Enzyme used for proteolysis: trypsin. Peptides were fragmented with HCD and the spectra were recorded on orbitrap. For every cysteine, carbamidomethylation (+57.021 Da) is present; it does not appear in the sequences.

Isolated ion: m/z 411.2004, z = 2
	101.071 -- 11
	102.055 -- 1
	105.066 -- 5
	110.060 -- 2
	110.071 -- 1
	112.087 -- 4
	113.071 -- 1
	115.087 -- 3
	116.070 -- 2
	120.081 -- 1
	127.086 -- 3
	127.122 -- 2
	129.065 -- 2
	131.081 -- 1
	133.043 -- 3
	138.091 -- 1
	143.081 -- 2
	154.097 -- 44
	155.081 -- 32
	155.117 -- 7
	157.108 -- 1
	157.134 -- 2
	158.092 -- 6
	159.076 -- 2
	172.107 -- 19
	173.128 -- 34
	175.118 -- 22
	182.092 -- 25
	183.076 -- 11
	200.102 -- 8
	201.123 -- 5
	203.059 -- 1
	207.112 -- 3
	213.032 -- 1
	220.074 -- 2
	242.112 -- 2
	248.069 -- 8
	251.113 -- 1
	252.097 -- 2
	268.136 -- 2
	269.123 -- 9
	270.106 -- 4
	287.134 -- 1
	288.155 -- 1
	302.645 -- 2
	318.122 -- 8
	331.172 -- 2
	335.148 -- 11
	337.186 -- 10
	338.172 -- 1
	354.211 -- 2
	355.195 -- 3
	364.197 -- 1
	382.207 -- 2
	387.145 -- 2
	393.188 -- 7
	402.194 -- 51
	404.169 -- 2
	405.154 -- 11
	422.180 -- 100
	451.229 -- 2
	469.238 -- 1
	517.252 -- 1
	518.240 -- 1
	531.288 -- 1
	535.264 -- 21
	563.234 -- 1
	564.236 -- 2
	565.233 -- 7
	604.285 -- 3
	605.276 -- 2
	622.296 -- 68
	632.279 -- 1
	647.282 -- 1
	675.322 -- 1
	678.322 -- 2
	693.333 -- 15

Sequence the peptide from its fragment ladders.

From precursor m/z 411.2004 and charge 2+, the neutral mass comes to 820.386 Da.

With water plus a proton (19.018) as the starting point, the y ladder from the C-terminus reads:
y1 175.118: +156.100 = R
y2 335.148: +160.030 = C(+57.02)
y3 422.180: +87.032 = S
y4 535.264: +113.084 = L/I
y5 622.296: +87.032 = S
y6 693.333: +71.037 = A
Intact peptide (MH+) less the final y ion: 128.06 = Q

b series, reading in from the N-terminus, initial value a proton (1.007):
b2 200.102: +199.095 = perhaps A + Q (order unknown)
b3 287.134: +87.032 = S
b? 647.282: +360.148 = a gap (residues unknown)
From the last b ion to the whole peptide (MH+ - H2O): 156.10 = R

The peptide matched here is QASISCR; its mass is calculated as 820.386 Da. Caveat: nothing in these steps tells L from I.

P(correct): 99%
Identified fragments: 101.071: a1 | 112.087: imm. R-NH3 | 131.081: int. AS-CO | 133.043: imm. C(cam) | 157.108: y1-H2O | 158.092: y1-NH3 | 159.076: int. AS | 172.107: a2 | 173.128: int. SI-CO | 175.118: y1 | 182.092: b2-H2O | 183.076: b2-NH3 | 200.102: b2 | 201.123: int. SI | 220.074: int. SC-CO | 248.069: int. SC | 268.136: y4++ | 269.123: b3-H2O | 270.106: b3-NH3 | 287.134: b3 | 288.155: int. SIS | 302.645: y5-H2O++ | 318.122: y2-NH3 | 335.148: y2 | 382.207: b4-H2O | 402.194: p-H2O++ | 404.169: y3-H2O | 405.154: y3-NH3 | 422.180: y3 | 469.238: b5-H2O | 517.252: y4-H2O | 518.240: y4-NH3 | 535.264: y4 | 604.285: y5-H2O | 622.296: y5 | 647.282: b6 | 675.322: y6-H2O | 693.333: y6